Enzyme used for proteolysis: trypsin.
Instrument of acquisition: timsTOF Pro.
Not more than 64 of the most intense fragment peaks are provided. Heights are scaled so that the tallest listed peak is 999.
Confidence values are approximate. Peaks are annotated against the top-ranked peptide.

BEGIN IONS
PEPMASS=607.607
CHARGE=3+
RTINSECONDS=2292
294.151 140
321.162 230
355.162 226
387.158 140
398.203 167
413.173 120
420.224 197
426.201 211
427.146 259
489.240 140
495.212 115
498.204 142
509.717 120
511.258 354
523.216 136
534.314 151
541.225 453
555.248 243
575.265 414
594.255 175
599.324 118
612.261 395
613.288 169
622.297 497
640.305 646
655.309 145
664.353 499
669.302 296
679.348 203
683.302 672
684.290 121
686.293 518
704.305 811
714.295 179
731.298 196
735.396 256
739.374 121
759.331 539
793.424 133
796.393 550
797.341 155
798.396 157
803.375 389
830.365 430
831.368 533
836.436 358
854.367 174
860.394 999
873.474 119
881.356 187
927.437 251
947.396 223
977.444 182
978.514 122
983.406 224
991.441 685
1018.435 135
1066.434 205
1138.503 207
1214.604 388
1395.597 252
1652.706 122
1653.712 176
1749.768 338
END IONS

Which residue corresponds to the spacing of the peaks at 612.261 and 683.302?
Spacing 71.041 -> alanine (A), residue mass 71.037.

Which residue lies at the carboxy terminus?
Lysine, K.

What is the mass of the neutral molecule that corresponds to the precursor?
M = (m/z − 1.00728) × 3 = 1819.799 Da.

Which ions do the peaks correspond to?
294.151 = y2 | 575.265 = y5 | 704.305 = y6 | 803.375 = y7 | 860.394 = y8 | 991.441 = y9 | 1138.503 = y10 | 1395.597 = y13 | 1652.706 = y15 | 1749.768 = y16 | 426.201 = b4 | 612.261 = b6 | 683.302 = b7 | 830.365 = b8 | 1018.435 = b10 | 640.305 = y6-CH4SO | 686.293 = y6-H2O | 739.374 = y7-CH4SO | 796.393 = y8-CH4SO | 927.437 = y9-CH4SO | 594.255 = b6-H2O | 398.203 = a4 | 655.309 = a7 | 355.162 = int. PQE | 541.225 = int. PQEAD | 1653.712 = y15 M+1

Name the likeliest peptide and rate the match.
APQEADAFMGVESGHM[+15.9949]K, 0.98

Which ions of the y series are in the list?
y2, y5, y6, y7, y8, y9, y10, y13, y15 and y16.

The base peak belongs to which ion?
m/z: 860.394 | Ion: y8 | Description: the last 8 residues (GVESGHMK), charge 1+

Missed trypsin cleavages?
It has none.

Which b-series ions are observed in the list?
b4, b6, b7, b8 and b10.